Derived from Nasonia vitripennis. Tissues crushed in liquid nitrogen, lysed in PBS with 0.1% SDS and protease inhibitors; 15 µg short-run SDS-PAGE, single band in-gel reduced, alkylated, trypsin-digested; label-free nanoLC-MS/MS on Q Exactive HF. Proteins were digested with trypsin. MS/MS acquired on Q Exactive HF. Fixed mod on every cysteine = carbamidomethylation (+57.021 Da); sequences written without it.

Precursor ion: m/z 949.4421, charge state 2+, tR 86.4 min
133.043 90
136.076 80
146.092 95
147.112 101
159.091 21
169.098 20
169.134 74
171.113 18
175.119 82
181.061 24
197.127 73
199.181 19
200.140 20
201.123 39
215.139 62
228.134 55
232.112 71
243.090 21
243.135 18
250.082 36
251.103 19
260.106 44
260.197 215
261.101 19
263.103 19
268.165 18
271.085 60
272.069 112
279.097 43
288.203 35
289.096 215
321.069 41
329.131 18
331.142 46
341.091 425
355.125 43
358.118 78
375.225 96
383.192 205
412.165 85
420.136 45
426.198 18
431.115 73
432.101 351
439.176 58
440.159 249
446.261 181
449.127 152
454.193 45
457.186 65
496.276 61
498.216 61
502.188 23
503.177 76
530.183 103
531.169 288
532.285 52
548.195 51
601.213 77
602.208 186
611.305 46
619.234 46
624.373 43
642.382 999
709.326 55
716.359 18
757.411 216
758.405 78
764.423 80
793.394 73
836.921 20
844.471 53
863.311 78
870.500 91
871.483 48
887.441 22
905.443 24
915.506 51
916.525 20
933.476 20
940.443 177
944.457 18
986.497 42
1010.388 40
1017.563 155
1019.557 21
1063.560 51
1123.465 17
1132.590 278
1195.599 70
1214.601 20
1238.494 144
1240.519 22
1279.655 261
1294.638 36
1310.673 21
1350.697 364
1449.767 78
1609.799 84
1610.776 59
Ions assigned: {"147.11": "y(1)", "260.20": "y(2)", "375.23": "y(3)", "446.26": "y(4)", "642.38": "y(6)", "757.41": "y(7)", "870.50": "y(8)", "1017.56": "y(9)", "1132.59": "y(10)", "1279.66": "y(11)", "1350.70": "y(12)", "1449.77": "y(13)", "1609.80": "y(14)", "289.10": "b(2)", "449.13": "b(3)", "548.20": "b(4)", "619.23": "b(5)", "624.37": "y(6)-18", "271.09": "b(2)-18", "272.07": "b(2)-17", "431.12": "b(3)-18", "432.10": "b(3)-17", "530.18": "b(4)-18", "531.17": "b(4)-17", "602.21": "b(5)-17", "863.31": "b(7)-18", "1010.39": "b(8)-18", "1123.47": "b(9)-18", "1238.49": "b(10)-18", "261.10": "a(2)", "940.44": "prec-18^2+", "169.13": "internal-PV-28", "171.11": "internal-VA", "197.13": "internal-PV", "232.11": "internal-CV-28", "260.11": "internal-CV", "263.10": "internal-FD", "268.17": "internal-PVA", "321.07": "internal-CC", "331.14": "internal-CVA", "383.19": "internal-DPVA", "420.14": "internal-CCV", "496.28": "internal-PVADL", "133.04": "Imm-C(cam)"}
Best match: QCCVAFDFLDPVADLK [0.99]
Formula: C84H128N20O26S2
Monoisotopic mass: 1896.8750 Da
Share of listed intensity explained: 67%
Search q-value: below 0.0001
Observed mass: 1896.870 Da